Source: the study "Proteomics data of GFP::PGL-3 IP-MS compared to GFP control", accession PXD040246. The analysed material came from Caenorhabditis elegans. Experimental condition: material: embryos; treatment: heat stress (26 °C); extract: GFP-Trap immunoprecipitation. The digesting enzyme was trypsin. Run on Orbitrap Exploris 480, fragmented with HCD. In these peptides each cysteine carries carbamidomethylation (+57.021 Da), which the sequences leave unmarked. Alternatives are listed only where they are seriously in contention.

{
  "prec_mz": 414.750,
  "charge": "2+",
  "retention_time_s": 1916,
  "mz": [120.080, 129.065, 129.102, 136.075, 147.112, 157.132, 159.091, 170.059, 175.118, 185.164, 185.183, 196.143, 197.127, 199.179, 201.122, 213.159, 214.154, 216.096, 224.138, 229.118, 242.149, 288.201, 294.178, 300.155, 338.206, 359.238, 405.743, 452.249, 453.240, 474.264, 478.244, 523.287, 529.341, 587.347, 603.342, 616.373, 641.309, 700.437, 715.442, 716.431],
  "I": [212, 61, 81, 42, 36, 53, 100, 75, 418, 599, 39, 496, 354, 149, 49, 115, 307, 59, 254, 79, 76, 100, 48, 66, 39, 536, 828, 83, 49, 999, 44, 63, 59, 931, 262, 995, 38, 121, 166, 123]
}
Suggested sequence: QLIDAIR (0.98)
Modified residues: none; Elemental formula: C36H65N11O11; Order not shown by the fragments: none
Fragment annotation:
175.118,y1
201.122,internal ID-CO
214.154,a2
224.138,b2-H2O
229.118,internal ID
242.149,b2
288.201,y2
294.178,y5++
300.155,internal IDA
338.206,b3-NH3
359.238,y3
405.743,precursor-H2O++
452.249,b4-H2O
474.264,y4
523.287,b5-H2O
587.347,y5
700.437,y6